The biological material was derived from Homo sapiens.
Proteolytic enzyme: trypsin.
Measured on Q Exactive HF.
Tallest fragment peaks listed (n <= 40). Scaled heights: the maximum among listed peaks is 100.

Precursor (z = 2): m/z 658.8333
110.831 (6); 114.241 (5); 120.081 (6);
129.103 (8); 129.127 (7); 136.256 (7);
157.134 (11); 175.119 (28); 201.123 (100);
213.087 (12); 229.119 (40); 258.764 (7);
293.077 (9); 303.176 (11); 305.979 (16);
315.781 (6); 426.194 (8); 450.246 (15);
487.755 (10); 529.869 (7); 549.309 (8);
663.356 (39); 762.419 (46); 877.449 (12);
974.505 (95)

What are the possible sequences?
#1 DLNPDVNVFQR (0.99)

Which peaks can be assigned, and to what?
y1+ at 175.119 | y2+ at 303.176 | y3+ at 450.246 | y4+ at 549.309 | y5+ at 663.356 | y6+ at 762.419 | y7+ at 877.449 | y8+ at 974.505 | y8++ at 487.755 | b2+ at 229.119 | a2+ at 201.123 | int PD at 213.087 | int NPDV at 426.194 | immonium F at 120.081